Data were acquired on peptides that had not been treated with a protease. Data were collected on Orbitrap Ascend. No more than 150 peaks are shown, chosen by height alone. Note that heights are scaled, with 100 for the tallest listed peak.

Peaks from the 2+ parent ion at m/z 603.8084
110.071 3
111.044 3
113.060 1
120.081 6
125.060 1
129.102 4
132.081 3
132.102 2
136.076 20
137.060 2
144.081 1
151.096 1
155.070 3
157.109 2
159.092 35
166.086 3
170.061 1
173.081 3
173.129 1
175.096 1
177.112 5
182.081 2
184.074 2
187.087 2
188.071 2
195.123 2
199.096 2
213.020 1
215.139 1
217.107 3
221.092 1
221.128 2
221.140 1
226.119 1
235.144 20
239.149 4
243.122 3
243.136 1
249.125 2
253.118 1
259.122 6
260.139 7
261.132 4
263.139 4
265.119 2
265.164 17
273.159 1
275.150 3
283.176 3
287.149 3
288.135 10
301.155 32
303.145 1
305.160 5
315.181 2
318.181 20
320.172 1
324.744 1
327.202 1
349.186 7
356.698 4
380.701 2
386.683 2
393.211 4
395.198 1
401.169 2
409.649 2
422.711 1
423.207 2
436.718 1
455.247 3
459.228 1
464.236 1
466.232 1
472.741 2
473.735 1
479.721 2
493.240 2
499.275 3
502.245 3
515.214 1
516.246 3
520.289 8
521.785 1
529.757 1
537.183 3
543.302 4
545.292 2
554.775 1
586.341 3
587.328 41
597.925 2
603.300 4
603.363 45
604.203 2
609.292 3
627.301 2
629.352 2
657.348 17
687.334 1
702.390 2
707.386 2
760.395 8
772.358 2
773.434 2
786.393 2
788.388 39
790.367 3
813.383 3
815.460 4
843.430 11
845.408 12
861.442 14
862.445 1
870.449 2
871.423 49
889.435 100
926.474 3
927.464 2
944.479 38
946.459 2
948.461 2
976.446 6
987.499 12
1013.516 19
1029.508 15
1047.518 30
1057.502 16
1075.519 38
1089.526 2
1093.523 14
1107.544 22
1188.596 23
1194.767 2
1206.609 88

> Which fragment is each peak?
y1 +I = 132.102, y2 +W = 318.181, y5 +HMT = 687.334, y6 +R = 843.430, y7 +T = 944.479, y7++ = 472.741, y8 +Y = 1107.544, b2 +VY = 263.139, b4 +TR = 520.289, b5 +H = 657.348, b6 +M = 788.388, b7 +T = 889.435, b8 +W = 1075.519, y7-H2O = 926.474, y8-H2O = 1089.526, b5-H2O++ = 320.172, b7-H2O = 871.423, b8-H2O = 1057.502, a2 = 235.144, a5 = 629.352, a6 = 760.395, a7 = 861.442, a8 = 1047.518, precursor = 1206.609, TW-CO internal = 260.139, YT internal = 265.119, TW internal = 288.135, H immonium = 110.071, Y immonium = 136.076, W immonium = 159.092, a7 isotope = 862.445

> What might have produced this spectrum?
VYTRHMTWI
Conf.: near certain, 99%